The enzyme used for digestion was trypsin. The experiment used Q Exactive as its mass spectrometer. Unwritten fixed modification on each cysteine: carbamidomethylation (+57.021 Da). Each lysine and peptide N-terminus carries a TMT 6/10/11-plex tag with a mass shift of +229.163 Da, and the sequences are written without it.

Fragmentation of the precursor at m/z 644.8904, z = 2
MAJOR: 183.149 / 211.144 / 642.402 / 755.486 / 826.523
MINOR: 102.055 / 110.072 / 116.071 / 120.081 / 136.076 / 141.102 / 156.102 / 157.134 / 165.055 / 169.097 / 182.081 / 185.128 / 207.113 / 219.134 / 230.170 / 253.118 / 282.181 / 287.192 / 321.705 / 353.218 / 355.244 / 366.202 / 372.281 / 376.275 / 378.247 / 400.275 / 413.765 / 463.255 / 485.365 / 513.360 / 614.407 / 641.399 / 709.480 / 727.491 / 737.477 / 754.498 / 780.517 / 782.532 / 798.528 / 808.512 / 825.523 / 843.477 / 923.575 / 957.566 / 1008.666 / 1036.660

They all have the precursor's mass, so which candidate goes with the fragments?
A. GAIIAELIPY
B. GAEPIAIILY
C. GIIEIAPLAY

C (GIIEIAPLAY). Count the b and y ions that match: 2 for A, 2 for B and 12 for C.

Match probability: 99%
Annotation: y_1 at 182.081, y_2 at 253.118, y_3 at 366.202, y_4 at 463.255, b_1 at 287.192, b_2 at 400.275, b_3 at 513.360, b_4 at 642.402, b_5 at 755.486, b_6 at 826.523, b_7 at 923.575, b_8 at 1036.660, b_5-H2O at 737.477, b_6-H2O at 808.512, a_2 at 372.281, a_3 at 485.365, a_4 at 614.407, a_5 at 727.491, a_6 at 798.528, a_8 at 1008.666, int(AP-CO) at 141.102, int(IA-CO) at 157.134, int(AP) at 169.097, int(PL-CO) at 183.149, int(IA) at 185.128, int(PL) at 211.144, int(IAP) at 282.181, int(APLA) at 353.218, imm. E at 102.055, imm. Y at 136.076, tag ion at 230.170